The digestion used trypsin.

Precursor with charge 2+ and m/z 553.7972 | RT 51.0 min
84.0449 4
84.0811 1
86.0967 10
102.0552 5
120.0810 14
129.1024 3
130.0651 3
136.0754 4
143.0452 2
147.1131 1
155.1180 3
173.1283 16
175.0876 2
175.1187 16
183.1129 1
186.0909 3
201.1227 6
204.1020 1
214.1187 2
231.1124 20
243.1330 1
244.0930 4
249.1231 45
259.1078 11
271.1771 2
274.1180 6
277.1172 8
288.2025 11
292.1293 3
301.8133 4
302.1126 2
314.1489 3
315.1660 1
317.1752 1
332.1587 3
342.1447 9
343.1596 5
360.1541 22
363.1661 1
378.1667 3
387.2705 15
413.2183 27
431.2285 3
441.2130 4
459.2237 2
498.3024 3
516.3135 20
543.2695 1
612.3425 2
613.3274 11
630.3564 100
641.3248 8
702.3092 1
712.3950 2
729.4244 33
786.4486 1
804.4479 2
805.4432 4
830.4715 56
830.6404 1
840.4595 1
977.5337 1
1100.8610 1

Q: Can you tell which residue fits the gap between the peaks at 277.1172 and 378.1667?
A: The gap comes to 101.0495. The residue that fits is threonine (T), residue mass 101.0477.

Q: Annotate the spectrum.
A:
* 84.04 = imm E-H2O
* 86.10 = imm L/I
* 102.06 = a1
* 120.08 = imm F
* 173.13 = int(TV-CO)
* 175.12 = y1
* 183.11 = int(TV-H2O)
* 201.12 = int(TV)
* 214.12 = int(VN)
* 244.09 = int(NE)
* 249.12 = a2
* 259.11 = b2-H2O
* 271.18 = y2-NH3
* 277.12 = b2
* 288.20 = y2
* 315.17 = int(TVN)
* 343.16 = int(VNE)
* 360.15 = b3-H2O
* 378.17 = b3
* 387.27 = y3
* 459.22 = b4-H2O
* 498.30 = y4-H2O
* 516.31 = y4
* 612.34 = y5-H2O
* 613.33 = y5-NH3
* 630.36 = y5
* 702.31 = b6-H2O
* 712.40 = y6-NH3
* 729.42 = y6
* 830.47 = y7
* 977.53 = y8

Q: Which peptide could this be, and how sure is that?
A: EFTVNEVLR
ID confidence: 99%

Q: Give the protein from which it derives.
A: DNA polymerase alpha subunit B (SMACR_03126, A0A8S8ZXY2), residues 322 to 330.

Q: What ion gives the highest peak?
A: The peak at m/z 630.3564 belongs to y5, i.e. the last 5 residues (NEVLR), charge 1+.

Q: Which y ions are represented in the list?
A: y1, y2, y3, y4, y5, y6, y7 and y8.

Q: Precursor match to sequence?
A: m/z (calc) = 553.7957; error = +2.8 ppm.